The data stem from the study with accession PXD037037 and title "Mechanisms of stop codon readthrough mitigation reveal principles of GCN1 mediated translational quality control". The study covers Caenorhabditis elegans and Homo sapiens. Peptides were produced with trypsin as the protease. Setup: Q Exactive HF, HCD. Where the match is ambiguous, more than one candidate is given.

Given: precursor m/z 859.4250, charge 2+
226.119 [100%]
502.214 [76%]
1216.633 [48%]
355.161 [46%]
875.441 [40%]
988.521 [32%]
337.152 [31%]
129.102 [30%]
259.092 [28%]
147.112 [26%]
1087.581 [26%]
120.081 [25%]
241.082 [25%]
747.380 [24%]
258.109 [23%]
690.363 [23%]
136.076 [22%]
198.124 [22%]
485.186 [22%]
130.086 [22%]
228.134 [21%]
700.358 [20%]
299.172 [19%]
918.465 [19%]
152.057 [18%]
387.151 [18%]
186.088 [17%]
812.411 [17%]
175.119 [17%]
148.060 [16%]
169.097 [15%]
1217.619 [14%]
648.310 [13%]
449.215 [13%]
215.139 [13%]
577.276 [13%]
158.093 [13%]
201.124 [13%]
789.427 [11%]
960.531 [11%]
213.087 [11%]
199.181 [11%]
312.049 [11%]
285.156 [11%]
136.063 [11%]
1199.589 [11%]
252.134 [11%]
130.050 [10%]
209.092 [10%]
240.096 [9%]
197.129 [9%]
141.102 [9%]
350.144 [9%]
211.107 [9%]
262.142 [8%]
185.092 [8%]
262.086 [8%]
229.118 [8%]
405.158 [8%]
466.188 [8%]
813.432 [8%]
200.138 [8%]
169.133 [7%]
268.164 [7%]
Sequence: NALPDHVQIVEPQEE
Est. probability: 99%
PTMs: none | Calculated mass: 1716.8319 Da | From protein: Small ribosomal subunit protein uS3 (rps-3, P48152) | Position in protein: 204-218 | Species: Caenorhabditis elegans | Order not fixed by the main ion series: N1-A2, P4-H6, Q13-E14
Annotated peaks: {"130.050": "y1-H2O", "148.060": "y1", "158.093": "a2", "186.088": "b2", "259.092": "y2-H2O", "299.172": "b3", "337.152": "int EPQ-H2O", "350.144": "int PDH", "355.161": "int EPQ", "387.151": "y3-H2O", "405.158": "y3", "449.215": "int PDHV", "485.186": "y4-NH3", "502.214": "y4", "577.276": "int PDHVQ", "648.310": "b6", "747.380": "b7", "875.441": "b8", "960.531": "a9", "988.521": "b9", "1087.581": "b10", "1216.633": "b11"}